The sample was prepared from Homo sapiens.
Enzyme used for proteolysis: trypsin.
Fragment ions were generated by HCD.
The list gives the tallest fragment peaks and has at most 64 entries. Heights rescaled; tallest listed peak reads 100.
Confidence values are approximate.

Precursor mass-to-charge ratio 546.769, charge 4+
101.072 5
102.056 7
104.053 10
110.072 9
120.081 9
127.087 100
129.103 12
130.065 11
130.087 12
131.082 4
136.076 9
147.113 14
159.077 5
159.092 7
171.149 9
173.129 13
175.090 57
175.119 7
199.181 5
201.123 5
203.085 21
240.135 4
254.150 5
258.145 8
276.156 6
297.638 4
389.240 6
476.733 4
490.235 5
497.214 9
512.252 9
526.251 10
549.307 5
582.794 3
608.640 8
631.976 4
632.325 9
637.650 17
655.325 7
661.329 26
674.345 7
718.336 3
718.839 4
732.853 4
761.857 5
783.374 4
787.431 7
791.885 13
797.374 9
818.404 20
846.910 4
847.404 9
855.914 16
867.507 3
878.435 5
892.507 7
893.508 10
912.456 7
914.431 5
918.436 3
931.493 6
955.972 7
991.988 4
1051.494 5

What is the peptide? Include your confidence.
AMASLQNERDHLWNELEK, 99%

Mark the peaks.
imm. Q: 101.072
imm. E: 102.056
imm. M: 104.053
imm. H: 110.072
y1-H2O: 129.103
y1-NH3: 130.087
int AS-CO: 131.082
y1: 147.113
int AS: 159.077
imm. W: 159.092
int SL-CO: 173.129
a2: 175.090
int SL: 201.123
b2: 203.085
y2-H2O: 258.145
y2: 276.156
y3: 389.240
y14+++: 608.640
y5: 632.325
y15+++: 637.650
y16+++: 661.329
y12-NH3++: 783.374
y12++: 791.885
y6: 818.404
y13-H2O++: 846.910
y13-NH3++: 847.404
y13++: 855.914
y14++: 912.456
y7: 931.493
y15++: 955.972

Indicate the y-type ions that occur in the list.
y1, y2, y3, y5, y6, y7, y12, y13, y14, y15 and y16.